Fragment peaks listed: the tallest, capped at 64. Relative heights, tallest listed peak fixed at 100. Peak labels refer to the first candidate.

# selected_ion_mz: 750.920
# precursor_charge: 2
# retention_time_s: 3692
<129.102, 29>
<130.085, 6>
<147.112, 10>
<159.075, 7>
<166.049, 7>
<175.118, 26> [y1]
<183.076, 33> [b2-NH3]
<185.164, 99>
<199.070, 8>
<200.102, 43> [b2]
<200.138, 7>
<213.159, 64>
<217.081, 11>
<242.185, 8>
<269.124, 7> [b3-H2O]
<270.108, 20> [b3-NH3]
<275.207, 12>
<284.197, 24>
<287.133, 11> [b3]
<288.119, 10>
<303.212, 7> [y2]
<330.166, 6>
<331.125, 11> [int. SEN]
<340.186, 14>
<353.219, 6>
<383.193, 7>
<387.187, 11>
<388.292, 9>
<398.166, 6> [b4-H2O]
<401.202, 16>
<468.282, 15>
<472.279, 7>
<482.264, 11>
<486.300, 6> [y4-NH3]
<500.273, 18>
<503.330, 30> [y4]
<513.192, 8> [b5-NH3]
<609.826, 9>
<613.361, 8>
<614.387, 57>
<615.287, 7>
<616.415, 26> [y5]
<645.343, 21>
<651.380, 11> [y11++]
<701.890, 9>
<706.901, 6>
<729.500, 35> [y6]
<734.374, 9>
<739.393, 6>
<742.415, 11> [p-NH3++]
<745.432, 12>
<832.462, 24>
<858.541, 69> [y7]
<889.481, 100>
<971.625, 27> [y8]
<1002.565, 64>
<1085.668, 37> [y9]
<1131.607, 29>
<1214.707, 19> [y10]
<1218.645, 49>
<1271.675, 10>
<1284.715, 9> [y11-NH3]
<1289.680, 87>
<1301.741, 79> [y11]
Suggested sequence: AQSENLELLSLKR - 0.99
PTMs: none; Calculated mass: 1499.8308 Da; Cleavages seen: 10 of 12; Neutral mass: 1499.825 Da; Order not fixed by the main ion series: A1-Q2, S10-L11
Probable co-eluting peptide: VIASELGSMPELKK (2+, m/z 751.42): y1 147.112, b2 213.159, y2 275.207, b3 284.197, y3 388.292, b5 500.273, y5 614.387, y6 745.432, y7 832.462, y8 889.481, y9 1002.565, y10 1131.607, y11 1218.645, y12 1289.680

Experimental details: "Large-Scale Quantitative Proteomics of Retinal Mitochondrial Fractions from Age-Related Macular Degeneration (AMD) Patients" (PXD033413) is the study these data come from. The biological material was derived from Homo sapiens. Sample conditions: material: retinal pigment epithelium, organelle-enriched fraction; clinical group: early AMD (Minnesota Grading System stage 2). The digestion used trypsin. Mass spectrometer used: Orbitrap Fusion Lumos.